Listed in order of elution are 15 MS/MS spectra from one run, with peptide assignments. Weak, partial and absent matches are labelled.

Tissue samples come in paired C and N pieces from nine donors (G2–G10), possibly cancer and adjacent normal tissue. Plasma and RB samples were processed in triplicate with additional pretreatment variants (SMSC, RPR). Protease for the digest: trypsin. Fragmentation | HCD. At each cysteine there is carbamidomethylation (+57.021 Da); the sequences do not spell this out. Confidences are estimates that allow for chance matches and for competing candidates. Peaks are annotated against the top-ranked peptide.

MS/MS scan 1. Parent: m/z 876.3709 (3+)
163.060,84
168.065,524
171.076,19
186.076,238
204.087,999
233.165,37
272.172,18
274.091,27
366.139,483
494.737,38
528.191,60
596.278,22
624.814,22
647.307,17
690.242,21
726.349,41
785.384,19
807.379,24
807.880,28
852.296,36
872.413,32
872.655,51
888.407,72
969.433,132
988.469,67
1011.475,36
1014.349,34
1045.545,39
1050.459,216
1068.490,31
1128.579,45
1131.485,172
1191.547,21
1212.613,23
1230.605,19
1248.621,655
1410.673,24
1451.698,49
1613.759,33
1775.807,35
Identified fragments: [(204.087, "HexNAc"), (1248.621, "Y1"), (168.065, "HexNAc-2H2O"), (366.139, "HexHexNAc"), (186.076, "HexNAc-H2O"), (969.433, "Y5^2"), (888.407, "Y4^2"), (528.191, "Hex2HexNAc"), (1451.698, "Y2"), (726.349, "Y2^2"), (1045.545, "Y0"), (233.165, "a2"), (1775.807, "Y4"), (1613.759, "Y3"), (807.880, "Y3^2 M+1"), (807.379, "Y3^2"), (624.814, "Y1^2"), (785.384, "y8"), (272.172, "y2")]
Top hit: FLPSN[Glycan:HexNAc3Hex6]GSAPR
Confidence in the match: good
Elemental formula: C106H171N17O59
Precursor mass error: +0.2 ppm
Precursor neutral mass: 2626.091 Da

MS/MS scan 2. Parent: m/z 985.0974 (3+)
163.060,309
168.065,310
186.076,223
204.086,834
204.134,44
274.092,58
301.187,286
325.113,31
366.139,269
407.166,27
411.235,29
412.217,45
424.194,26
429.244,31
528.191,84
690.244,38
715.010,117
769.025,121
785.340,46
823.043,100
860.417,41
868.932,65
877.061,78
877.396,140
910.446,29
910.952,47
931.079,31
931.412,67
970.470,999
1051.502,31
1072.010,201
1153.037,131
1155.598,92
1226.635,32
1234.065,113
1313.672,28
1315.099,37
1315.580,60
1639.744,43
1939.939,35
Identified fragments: [(970.470, "Y1^2"), (204.086, "HexNAc"), (168.065, "HexNAc-2H2O"), (301.187, "y3"), (366.139, "HexHexNAc"), (186.076, "HexNAc-H2O"), (1072.010, "Y2^2"), (877.396, "Y5^3 M+1"), (1153.037, "Y3^2"), (769.025, "Y3^3"), (715.010, "Y2^3"), (1234.065, "Y4^2"), (823.043, "Y4^3"), (1155.598, "y11"), (528.191, "Hex2HexNAc"), (877.061, "Y5^3"), (868.932, "Y0^2"), (412.217, "y4-17"), (204.134, "y2"), (1315.099, "Y5^2"), (1939.939, "Y1"), (1226.635, "y12"), (429.244, "y4"), (411.235, "y4-18"), (1313.672, "y13"), (407.166, "b4-17"), (424.194, "b4")]
Top hit: TANHSAPSLENSVQPGK carrying about 1216 Da of N-glycan of unsettled composition
Confidence in the match: good
Precursor neutral mass: 2952.270 Da

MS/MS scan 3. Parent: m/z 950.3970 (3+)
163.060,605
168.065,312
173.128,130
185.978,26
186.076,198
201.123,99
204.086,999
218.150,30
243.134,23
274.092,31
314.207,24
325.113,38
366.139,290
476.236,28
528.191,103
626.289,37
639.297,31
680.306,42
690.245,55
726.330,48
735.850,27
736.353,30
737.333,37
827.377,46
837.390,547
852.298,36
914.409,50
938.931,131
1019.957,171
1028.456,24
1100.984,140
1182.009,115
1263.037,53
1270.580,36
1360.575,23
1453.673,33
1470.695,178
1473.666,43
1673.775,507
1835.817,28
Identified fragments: [(204.086, "HexNAc"), (837.390, "Y1^2"), (1673.775, "Y1"), (168.065, "HexNAc-2H2O"), (366.139, "HexHexNAc"), (186.076, "HexNAc-H2O"), (1470.695, "Y0"), (1019.957, "Y3^2"), (1100.984, "Y4^2"), (938.931, "Y2^2"), (173.128, "a2"), (1182.009, "Y5^2"), (528.191, "Hex2HexNAc"), (201.123, "b2"), (914.409, "y8"), (726.330, "y6"), (827.377, "y7"), (680.306, "Y3^3"), (626.289, "Y2^3"), (1270.580, "y11"), (639.297, "y5"), (218.150, "y2"), (736.353, "Y0^2 M+1"), (476.236, "y4"), (735.850, "Y0^2"), (1028.456, "y9"), (314.207, "b3"), (243.134, "internal LE")]
Top hit: TVLEN[Glycan:HexNAc2Hex6]STSYEEAK
Confidence in the match: good
Elemental formula: C114H185N17O66
Precursor mass error: +1.7 ppm
Precursor neutral mass: 2848.169 Da

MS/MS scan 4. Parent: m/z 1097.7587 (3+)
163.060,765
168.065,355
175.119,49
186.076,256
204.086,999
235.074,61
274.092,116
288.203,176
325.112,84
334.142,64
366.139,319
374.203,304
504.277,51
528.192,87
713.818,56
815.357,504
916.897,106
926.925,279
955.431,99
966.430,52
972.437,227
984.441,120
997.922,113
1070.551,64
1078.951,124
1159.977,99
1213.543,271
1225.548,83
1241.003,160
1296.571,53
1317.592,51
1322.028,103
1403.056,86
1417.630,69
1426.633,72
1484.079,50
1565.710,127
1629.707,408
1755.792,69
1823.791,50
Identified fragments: [(204.086, "HexNAc"), (815.357, "Y1^2"), (1629.707, "Y1"), (168.065, "HexNAc-2H2O"), (366.139, "HexHexNAc"), (186.076, "HexNAc-H2O"), (288.203, "y2"), (1078.951, "Y4^2"), (997.922, "Y3^2"), (916.897, "Y2^2"), (1159.977, "Y5^2"), (528.192, "Hex2HexNAc"), (1426.633, "Y0"), (334.142, "b3"), (235.074, "b2"), (713.818, "Y0^2"), (504.277, "y4"), (175.119, "y1")]
Top hit: M[Oxidation]SVCTDNVTDLR, glycosylated (about 1865 Da of glycan, composition uncertain)
Confidence in the match: good
Precursor neutral mass: 3290.254 Da

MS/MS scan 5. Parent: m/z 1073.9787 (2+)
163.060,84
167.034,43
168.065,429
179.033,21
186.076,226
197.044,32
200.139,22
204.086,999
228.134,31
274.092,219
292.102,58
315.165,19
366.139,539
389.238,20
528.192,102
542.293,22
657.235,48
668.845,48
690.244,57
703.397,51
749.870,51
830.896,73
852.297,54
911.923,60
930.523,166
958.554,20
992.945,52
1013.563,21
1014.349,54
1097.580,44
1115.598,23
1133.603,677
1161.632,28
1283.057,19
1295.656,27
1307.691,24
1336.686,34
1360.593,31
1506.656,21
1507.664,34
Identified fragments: [(204.086, "HexNAc"), (1133.603, "Y1"), (366.139, "HexHexNAc"), (168.065, "HexNAc-2H2O"), (186.076, "HexNAc-H2O"), (930.523, "Y0"), (528.192, "Hex2HexNAc"), (830.896, "Y4^2"), (911.923, "Y5^2"), (703.397, "y6"), (749.870, "Y3^2"), (668.845, "Y2^2"), (1336.686, "Y2"), (228.134, "b2"), (200.139, "a2"), (542.293, "b5"), (389.238, "y3"), (315.165, "b3")]
Top hit: NISQVLEK plus an N-glycan near 1216 Da; its composition is open
Confidence in the match: good
Precursor neutral mass: 2145.943 Da

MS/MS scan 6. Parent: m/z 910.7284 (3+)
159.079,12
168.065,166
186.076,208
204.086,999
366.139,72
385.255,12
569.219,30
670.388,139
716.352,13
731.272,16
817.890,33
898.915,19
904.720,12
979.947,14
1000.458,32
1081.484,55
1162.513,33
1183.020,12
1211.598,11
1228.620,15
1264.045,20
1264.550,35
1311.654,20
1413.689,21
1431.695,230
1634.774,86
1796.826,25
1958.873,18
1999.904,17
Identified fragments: [(204.086, "HexNAc"), (1431.695, "Y1"), (186.076, "HexNAc-H2O"), (168.065, "HexNAc-2H2O"), (670.388, "y6"), (1634.774, "Y2"), (366.139, "HexHexNAc"), (817.890, "Y2^2"), (1796.826, "Y3"), (898.915, "Y3^2"), (1958.873, "Y4"), (1228.620, "Y0"), (979.947, "Y4^2"), (716.352, "Y1^2"), (385.255, "y3")]
Top hit: EN[Glycan:HexNAc5Hex3]ISDPTSPLR
Confidence in the match: good
Elemental formula: C109H180N20O60
Precursor mass error: -0.5 ppm
Precursor neutral mass: 2729.163 Da

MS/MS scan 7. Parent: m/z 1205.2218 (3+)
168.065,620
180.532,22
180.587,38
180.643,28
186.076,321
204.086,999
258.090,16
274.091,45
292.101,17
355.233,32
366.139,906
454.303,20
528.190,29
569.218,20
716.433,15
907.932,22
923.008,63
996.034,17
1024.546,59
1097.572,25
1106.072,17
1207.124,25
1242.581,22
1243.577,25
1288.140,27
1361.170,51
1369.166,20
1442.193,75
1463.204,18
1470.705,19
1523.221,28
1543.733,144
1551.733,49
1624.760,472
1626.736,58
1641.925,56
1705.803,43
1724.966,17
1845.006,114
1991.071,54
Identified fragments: [(204.086, "HexNAc"), (366.139, "HexHexNAc"), (168.065, "HexNAc-2H2O"), (186.076, "HexNAc-H2O"), (1845.006, "Y1"), (923.008, "Y1^2"), (1024.546, "Y2^2"), (1641.925, "Y0"), (1991.071, "Y1+Fuc"), (355.233, "b3"), (528.190, "Hex2HexNAc"), (1097.572, "Y2+Fuc^2"), (454.303, "b4"), (996.034, "Y1+Fuc^2"), (716.433, "b6")]
Top hit: LLQVVYLHSNNITK with an N-glycan of about 1972 Da, composition not settled
Confidence in the match: good
Precursor neutral mass: 3612.644 Da

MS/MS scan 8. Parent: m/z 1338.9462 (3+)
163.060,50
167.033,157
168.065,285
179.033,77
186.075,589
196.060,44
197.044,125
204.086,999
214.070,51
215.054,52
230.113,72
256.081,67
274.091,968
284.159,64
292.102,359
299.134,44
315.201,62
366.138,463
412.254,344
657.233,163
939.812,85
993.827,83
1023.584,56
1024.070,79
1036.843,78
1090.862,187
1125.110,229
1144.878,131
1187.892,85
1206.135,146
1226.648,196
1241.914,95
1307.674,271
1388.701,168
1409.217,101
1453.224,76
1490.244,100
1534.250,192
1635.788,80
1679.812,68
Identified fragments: nothing assigned
Top hit: no reliable match
Precursor neutral mass: 4013.817 Da

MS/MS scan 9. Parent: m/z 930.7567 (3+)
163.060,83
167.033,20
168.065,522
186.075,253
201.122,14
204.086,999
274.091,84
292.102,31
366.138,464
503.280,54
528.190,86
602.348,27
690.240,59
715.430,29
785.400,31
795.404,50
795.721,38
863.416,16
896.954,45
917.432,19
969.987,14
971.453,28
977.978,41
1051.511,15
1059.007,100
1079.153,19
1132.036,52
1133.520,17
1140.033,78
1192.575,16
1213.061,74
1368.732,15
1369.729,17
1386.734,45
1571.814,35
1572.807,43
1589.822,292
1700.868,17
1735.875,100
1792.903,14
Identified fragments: [(204.086, "HexNAc"), (168.065, "HexNAc-2H2O"), (366.138, "HexHexNAc"), (1589.822, "Y1"), (186.075, "HexNAc-H2O"), (1059.007, "Y4^2"), (1735.875, "Y1+Fuc"), (528.190, "Hex2HexNAc"), (1140.033, "Y5^2"), (503.280, "y4"), (795.404, "Y1^2"), (1386.734, "Y0"), (896.954, "Y2^2"), (977.978, "Y3^2"), (785.400, "b7"), (715.430, "y6"), (602.348, "y5"), (201.122, "a2"), (969.987, "Y2+Fuc^2"), (1792.903, "Y2")]
Top hit: EVNDTLLVNELK carrying about 1404 Da of N-glycan of unsettled composition
Confidence in the match: good
Precursor neutral mass: 2789.248 Da

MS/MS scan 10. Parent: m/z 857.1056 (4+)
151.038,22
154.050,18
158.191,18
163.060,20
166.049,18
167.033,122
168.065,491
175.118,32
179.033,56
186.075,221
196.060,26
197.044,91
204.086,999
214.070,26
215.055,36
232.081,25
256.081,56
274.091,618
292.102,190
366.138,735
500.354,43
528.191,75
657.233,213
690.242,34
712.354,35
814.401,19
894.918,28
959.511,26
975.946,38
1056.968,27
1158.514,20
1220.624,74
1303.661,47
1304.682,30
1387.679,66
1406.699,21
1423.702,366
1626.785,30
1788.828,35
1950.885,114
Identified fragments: [(204.086, "HexNAc"), (366.138, "HexHexNAc"), (274.091, "NeuAc-H2O"), (168.065, "HexNAc-2H2O"), (1423.702, "Y1"), (186.075, "HexNAc-H2O"), (657.233, "HexHexNAcNeuAc"), (292.102, "NeuAc"), (1950.885, "Y4"), (528.191, "Hex2HexNAc"), (1220.624, "Y0"), (500.354, "y4"), (975.946, "Y4^2"), (1788.828, "Y3"), (712.354, "Y1^2"), (175.118, "y1"), (1626.785, "Y2"), (894.918, "Y3^2"), (1056.968, "Y5^2"), (959.511, "y8")]
Top hit: N[Glycan:HexNAc4Hex5NeuAc2]FTENDLLVR
Confidence in the match: good
Elemental formula: C137H221N21O79
Precursor mass error: +0.3 ppm
Precursor neutral mass: 3424.393 Da

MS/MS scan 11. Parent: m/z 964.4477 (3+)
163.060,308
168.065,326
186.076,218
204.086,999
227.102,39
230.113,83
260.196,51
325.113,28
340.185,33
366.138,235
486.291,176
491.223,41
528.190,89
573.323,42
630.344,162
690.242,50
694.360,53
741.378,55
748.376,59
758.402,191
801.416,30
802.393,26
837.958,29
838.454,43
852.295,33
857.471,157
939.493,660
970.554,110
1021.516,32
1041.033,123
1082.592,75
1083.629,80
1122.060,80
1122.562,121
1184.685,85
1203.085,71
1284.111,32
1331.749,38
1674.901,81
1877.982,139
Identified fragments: [(204.086, "HexNAc"), (939.493, "Y1^2"), (168.065, "HexNAc-2H2O"), (366.138, "HexHexNAc"), (186.076, "HexNAc-H2O"), (758.402, "y7"), (486.291, "y4"), (630.344, "y6"), (857.471, "y8"), (1877.982, "Y1"), (1041.033, "Y2^2"), (1122.562, "Y3^2 M+1"), (970.554, "y9"), (528.190, "Hex2HexNAc"), (1184.685, "y11"), (230.113, "b2"), (1674.901, "Y0"), (1122.060, "Y3^2"), (1083.629, "y10"), (1203.085, "Y4^2"), (748.376, "Y3^3"), (741.378, "y7-17"), (694.360, "Y2^3"), (260.196, "y2"), (838.454, "Y0^2 M+1"), (573.323, "y5"), (491.223, "b4"), (227.102, "internal PE"), (1331.749, "y12"), (340.185, "internal PEL"), (1284.111, "Y5^2"), (801.416, "b7-17"), (837.958, "Y0^2"), (802.393, "Y4^3")]
Top hit: TQN[Glycan:HexNAc2Hex5]FTLLVQGSPELK
Confidence in the match: good
Elemental formula: C121H199N21O59
Precursor mass error: -0.1 ppm
Precursor neutral mass: 2890.321 Da

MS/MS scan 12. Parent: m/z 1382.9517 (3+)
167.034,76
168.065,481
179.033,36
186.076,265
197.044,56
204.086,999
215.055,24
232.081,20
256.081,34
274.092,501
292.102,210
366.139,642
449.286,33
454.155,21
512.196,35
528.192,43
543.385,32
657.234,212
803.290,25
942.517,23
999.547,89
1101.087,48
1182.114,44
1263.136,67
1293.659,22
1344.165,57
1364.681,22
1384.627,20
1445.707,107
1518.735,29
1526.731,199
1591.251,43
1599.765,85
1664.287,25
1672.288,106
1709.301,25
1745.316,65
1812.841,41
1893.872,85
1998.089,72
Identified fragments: nothing assigned
Top hit: none found
Precursor neutral mass: 4145.833 Da

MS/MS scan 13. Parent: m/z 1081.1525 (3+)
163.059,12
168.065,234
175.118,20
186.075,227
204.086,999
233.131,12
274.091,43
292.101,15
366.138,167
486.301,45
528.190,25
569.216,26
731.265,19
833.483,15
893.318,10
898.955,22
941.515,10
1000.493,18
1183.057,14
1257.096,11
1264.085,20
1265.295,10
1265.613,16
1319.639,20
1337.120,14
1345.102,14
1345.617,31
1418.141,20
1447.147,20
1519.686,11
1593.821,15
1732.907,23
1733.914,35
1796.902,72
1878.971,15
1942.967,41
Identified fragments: [(204.086, "HexNAc"), (168.065, "HexNAc-2H2O"), (186.075, "HexNAc-H2O"), (366.138, "HexHexNAc"), (1796.902, "Y1"), (486.301, "y4"), (1942.967, "Y1+Fuc"), (528.190, "Hex2HexNAc"), (898.955, "Y1^2"), (175.118, "y1"), (1000.493, "Y2^2"), (833.483, "y7"), (1593.821, "Y0"), (233.131, "a2")]
Top hit: M[Oxidation]IENGSLSFLPTLR plus an N-glycan near 1648 Da; its composition is open
Confidence in the match: good
Precursor neutral mass: 3240.436 Da

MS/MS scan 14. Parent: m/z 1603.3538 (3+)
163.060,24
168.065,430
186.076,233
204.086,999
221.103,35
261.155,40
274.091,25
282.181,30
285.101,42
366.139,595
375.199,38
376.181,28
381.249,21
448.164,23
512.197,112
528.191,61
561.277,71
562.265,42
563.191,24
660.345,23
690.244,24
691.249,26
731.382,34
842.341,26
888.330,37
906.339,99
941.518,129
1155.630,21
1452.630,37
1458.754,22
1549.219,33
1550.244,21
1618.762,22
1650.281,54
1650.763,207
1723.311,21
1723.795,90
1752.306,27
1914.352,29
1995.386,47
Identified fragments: nothing assigned
Top hit: no confident match
Precursor neutral mass: 4807.040 Da

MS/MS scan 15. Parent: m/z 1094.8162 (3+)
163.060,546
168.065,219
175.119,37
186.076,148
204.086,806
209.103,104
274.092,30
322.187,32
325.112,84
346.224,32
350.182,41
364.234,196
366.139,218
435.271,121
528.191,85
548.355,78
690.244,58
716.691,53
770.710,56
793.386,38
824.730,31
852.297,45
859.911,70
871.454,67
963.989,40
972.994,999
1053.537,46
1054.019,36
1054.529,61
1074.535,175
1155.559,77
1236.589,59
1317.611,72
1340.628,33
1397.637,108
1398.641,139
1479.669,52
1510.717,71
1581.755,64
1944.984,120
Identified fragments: [(972.994, "Y1^2"), (204.086, "HexNAc"), (168.065, "HexNAc-2H2O"), (366.139, "HexHexNAc"), (364.234, "b3"), (1074.535, "Y2^2"), (186.076, "HexNAc-H2O"), (435.271, "b4"), (1944.984, "Y1"), (209.103, "internal HA"), (528.191, "Hex2HexNAc"), (548.355, "b5"), (1155.559, "Y3^2"), (1317.611, "Y5^2"), (871.454, "Y0^2"), (1236.589, "Y4^2"), (770.710, "Y3^3"), (716.691, "Y2^3"), (175.119, "y1"), (322.187, "internal LHA"), (346.224, "b3-18"), (824.730, "Y4^3")]
Top hit: LLHALGGDDFLGMLN[Glycan:HexNAc2Hex7]R
Confidence in the match: good
Elemental formula: C135H220N24O67S
Precursor mass error: +0.0 ppm
Precursor neutral mass: 3281.427 Da